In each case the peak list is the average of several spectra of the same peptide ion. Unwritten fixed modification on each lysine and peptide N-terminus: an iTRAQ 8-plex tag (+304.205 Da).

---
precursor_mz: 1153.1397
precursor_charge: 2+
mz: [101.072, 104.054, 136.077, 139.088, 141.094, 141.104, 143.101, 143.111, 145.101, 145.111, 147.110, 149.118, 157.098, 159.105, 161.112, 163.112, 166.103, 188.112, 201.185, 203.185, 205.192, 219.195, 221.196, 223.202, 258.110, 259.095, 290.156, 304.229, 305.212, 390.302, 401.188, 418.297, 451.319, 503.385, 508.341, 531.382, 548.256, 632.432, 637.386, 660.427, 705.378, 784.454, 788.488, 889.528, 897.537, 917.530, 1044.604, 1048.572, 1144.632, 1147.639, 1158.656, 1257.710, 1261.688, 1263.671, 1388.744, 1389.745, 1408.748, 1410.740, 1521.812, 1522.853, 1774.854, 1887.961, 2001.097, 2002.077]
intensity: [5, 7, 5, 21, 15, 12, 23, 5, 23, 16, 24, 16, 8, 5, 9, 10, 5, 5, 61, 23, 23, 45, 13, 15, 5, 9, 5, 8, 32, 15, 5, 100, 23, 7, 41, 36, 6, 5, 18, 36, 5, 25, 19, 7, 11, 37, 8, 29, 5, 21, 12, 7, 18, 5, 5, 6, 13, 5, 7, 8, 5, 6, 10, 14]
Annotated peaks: 451.319 y1, 508.341 y2, 637.386 y3, 784.454 y4, 897.537 y5, 1044.604 y6, 1158.656 y7, 1257.710 y8, 1388.744 y9, 1887.961 y13, 418.297 b1, 531.382 b2, 660.427 b3, 788.488 b4, 917.530 b5, 1048.572 b6, 1147.639 b7, 1261.688 b8, 1408.748 b9, 1521.812 b10, 390.302 a1, 503.385 a2, 632.432 a3, 889.528 a5, 1144.632 p-NH3^2, 258.110 int. EQ, 101.072 Imm-Q, 104.054 Imm-M, 305.212 cleaved tag, 1389.745 y9 13C
Plausible peptides:
1. LLEQEMVNFLFEGK - 0.99
Formula: C92[13C]14H169N23[15N]2O29S | Calculated monoisotopic mass: 2304.2649 Da | Explained intensity: 55% | Bond coverage: 13 of 13 | Source protein: Probable Fe(2+)-trafficking protein (yggX, P0A8P3) | Protein positions: 65-78

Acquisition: Taxon: Escherichia coli. Fragmentation was carried out by HCD.